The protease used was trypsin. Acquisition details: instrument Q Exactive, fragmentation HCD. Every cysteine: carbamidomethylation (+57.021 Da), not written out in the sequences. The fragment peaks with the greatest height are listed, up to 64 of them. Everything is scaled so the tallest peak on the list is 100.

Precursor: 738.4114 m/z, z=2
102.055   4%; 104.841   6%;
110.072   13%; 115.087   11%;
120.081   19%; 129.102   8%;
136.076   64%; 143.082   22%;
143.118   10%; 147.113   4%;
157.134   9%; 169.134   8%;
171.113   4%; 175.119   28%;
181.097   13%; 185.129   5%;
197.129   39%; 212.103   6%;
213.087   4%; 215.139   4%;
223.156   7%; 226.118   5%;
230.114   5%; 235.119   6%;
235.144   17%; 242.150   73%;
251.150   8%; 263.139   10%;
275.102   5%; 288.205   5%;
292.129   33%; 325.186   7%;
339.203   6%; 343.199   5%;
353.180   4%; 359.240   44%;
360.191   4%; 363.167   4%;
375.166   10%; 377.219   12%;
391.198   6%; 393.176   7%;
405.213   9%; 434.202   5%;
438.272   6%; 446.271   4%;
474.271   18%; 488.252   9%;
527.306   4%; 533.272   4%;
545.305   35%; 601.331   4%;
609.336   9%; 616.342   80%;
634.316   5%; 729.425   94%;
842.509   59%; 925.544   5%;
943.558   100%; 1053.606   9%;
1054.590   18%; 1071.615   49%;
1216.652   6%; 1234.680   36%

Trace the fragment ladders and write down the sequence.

A precursor at m/z 738.4114 with charge 2+ means a neutral mass of 1474.808 Da.

Start at 19.018 (water plus a proton) and follow the y series from the C-terminus:
y1 175.119: +156.101 = R
y2 288.205: +113.086 = L/I
y3 359.240: +71.035 = A
y4 474.271: +115.031 = D
y5 545.305: +71.034 = A
y6 616.342: +71.037 = A
y7 729.425: +113.083 = L/I
y8 842.509: +113.084 = L/I
y9 943.558: +101.049 = T
y10 1071.615: +128.057 = Q
y11 1234.680: +163.065 = Y
Subtract the last y ion from the whole peptide (MH+): 241.14 = a gap that fits L/I + Q (order open)

In the b series, reading runs from the N-terminus and begins at a proton (1.007):
b2 143.082: +142.075 = possibly A + A
b3 242.150: +99.068 = V
b4 405.213: +163.063 = Y
b5 533.272: +128.059 = Q
b6 634.316: +101.044 = T

That gives <gap 142.075>VYQTLLAADALR; these steps do not settle the rest. Each L may be isoleucine.

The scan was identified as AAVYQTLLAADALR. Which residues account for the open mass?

AA weighs 142.074, for the gap of 142.075.
Its calculated mass is 1474.814 Da, and the precursor gives 1474.808.

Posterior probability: 0.99
Matched peaks: 115.087 (a2), 136.076 (imm Y), 143.082 (b2), 143.118 (internal-AV-CO), 157.134 (internal-LA-CO), 171.113 (internal-AV), 175.119 (y1), 185.129 (internal-LA), 197.129 (internal-TL-H2O), 212.103 (internal-QT-H2O), 215.139 (internal-TL), 230.114 (internal-QT), 235.144 (internal-VY-CO), 242.150 (b3), 263.139 (internal-VY), 288.205 (y2), 292.129 (internal-YQ), 325.186 (internal-QTL-H2O), 343.199 (internal-QTL), 359.240 (y3), 375.166 (internal-YQT-H2O), 377.219 (a4), 391.198 (internal-VYQ), 393.176 (internal-YQT), 405.213 (b4), 474.271 (y4), 527.306 (y10-H2O(2+)), 533.272 (b5), 545.305 (y5), 609.336 (y11-NH3(2+)), 616.342 (y6), 634.316 (b6), 729.425 (y7), 842.509 (y8), 925.544 (y9-H2O), 943.558 (y9), 1053.606 (y10-H2O), 1054.590 (y10-NH3), 1071.615 (y10), 1234.680 (y11)